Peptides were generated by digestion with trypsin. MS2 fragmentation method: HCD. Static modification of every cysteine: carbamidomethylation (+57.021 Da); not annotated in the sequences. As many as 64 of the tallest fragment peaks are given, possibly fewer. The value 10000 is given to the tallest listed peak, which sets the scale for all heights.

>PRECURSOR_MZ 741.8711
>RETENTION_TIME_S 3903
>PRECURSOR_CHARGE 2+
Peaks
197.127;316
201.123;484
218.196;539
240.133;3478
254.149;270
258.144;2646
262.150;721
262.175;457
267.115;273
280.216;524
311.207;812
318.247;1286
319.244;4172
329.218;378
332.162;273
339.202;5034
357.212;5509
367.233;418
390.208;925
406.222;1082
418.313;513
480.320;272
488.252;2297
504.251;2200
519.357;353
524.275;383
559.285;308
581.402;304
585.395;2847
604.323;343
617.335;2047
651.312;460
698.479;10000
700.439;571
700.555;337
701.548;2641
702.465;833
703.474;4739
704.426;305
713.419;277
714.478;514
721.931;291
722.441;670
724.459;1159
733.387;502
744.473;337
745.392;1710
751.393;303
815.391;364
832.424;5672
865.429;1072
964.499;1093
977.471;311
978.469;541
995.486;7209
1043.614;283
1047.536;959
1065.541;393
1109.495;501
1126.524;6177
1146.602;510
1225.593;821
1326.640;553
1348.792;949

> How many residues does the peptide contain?
Residue count: 13.

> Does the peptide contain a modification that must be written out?
Yes, specifically carbamylation on the N-terminus.

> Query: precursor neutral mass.
That works out to 1481.728 Da: (m/z − 1.00728) × 2.

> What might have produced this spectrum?
(+43.01)-LTVMYSQINGASR (99%)

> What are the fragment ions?
201.123 int(TV) | 240.133 b2-H2O | 258.144 b2 | 262.150 y2 | 329.218 a3 | 332.162 int(TVM) | 339.202 b3-H2O | 357.212 b3 | 390.208 y4 | 488.252 b4 | 504.251 y5 | 617.335 y6 | 651.312 b5 | 745.392 y7 | 815.391 y8-NH3 | 832.424 y8 | 977.471 y9-H2O | 978.469 y9-NH3 | 995.486 y9 | 1109.495 y10-NH3 | 1126.524 y10 | 1225.593 y11 | 1326.640 y12

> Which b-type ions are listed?
b2, b3, b4 and b5.